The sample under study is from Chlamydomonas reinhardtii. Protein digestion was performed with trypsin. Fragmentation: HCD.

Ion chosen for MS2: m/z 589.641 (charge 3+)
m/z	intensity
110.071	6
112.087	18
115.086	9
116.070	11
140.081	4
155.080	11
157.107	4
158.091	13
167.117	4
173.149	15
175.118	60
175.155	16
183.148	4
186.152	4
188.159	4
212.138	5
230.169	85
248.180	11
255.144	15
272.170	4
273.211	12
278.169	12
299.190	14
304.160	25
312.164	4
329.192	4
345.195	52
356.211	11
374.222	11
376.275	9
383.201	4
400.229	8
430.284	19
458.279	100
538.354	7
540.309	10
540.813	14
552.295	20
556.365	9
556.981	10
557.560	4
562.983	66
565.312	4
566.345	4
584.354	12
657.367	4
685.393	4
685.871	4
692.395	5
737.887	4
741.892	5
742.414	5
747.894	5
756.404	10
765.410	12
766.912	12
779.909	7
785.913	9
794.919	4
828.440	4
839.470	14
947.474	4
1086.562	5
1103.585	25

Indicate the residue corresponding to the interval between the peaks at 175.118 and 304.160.
The peaks are 129.042 apart, matching glutamate (E) with residue mass 129.043.

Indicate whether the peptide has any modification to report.
Yes, the peptide bears a TMT 6/10/11-plex tag on the N-terminus, phosphorylation on S1 and a TMT 6/10/11-plex tag on K8.

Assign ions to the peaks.
* 230.169 = cleaved tag
* 175.118 = y1+
* 304.160 = y2+
* 1103.585 = y7+
* 552.295 = y7++
* 112.087 = imm(R-NH3)
* 158.091 = y1-NH3+
* 356.211 = b2-H3PO4+
* 556.981 = parent-H3PO4+++
* 1086.562 = y7-NH3+
* 566.345 = b4-H3PO4+
* 685.871 = y10++
* 657.367 = y9++
* 157.107 = y1-H2O+

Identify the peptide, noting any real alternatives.
  (tmt)-S(ph)GPLPSEK(tmt)EER - 0.99

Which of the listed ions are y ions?
y1, y2, y7, y9 and y10.